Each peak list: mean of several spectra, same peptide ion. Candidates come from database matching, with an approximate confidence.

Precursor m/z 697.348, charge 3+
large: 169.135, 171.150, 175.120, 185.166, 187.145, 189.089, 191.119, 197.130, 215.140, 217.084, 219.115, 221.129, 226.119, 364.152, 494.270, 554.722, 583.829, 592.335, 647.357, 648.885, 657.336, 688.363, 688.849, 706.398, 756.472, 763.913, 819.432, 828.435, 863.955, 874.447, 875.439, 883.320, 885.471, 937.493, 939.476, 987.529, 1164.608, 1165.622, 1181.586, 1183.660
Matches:
  SEFAEN[+0.9840]DAYVHATPLIRR 90%
Monoisotopic mass: 2089.0229 Da
Protein: Dihydrolipoyllysine-residue acetyltransferase component of pyruvate dehydrogenase complex (aceF, P06959)
Species: Escherichia coli
Order taken from the database: S1-E2, A8-R17
Peak identities:
mz,ion
175.120,y1+
648.885,y11++
706.398,y12++
763.913,y13++
828.435,y14++
863.955,y15++
937.493,y16++
217.084,b2+
364.152,b3+
819.432,y14-H2O++
189.089,a2+
191.119,int FA-CO
219.115,int FA

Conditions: The biological source of the sample is Escherichia coli. Tandem mass spectra were obtained by HCD.